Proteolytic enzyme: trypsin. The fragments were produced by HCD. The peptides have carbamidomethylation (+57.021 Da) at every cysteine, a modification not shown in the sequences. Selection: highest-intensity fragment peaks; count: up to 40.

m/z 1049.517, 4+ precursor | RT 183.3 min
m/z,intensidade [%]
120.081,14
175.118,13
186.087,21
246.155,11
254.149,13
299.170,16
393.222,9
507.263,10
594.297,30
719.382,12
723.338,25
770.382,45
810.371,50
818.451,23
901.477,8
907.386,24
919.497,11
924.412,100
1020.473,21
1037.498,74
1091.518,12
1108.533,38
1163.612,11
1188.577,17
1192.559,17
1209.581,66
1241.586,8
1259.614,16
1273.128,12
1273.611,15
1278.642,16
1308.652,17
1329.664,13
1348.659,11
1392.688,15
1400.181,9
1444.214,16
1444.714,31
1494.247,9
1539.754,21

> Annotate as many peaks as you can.
- 175.118: y1
- 246.155: y2
- 393.222: y3
- 507.263: y4
- 594.297: y5
- 723.338: y6
- 810.371: y7
- 924.412: y8
- 1037.498: y9
- 1108.533: y10
- 1209.581: y11
- 1308.652: y12
- 186.087: b2
- 299.170: b3
- 719.382: b7
- 818.451: b8
- 919.497: b9
- 1163.612: b11
- 1278.642: b12
- 1392.688: b13
- 1539.754: b14
- 770.382: b14^2
- 1329.664: b24^2
- 1444.214: b27^2
- 907.386: y8-NH3
- 1020.473: y9-NH3
- 1192.559: y11-NH3
- 901.477: b9-H2O
- 1400.181: b26-NH3^2
- 120.081: immonium F
- 1444.714: b27^2+i

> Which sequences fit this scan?
(carb)-AALPSHVVTMLDNFPTNLHPMSQLSAAVTALNSESNFAR (near certain, 99%)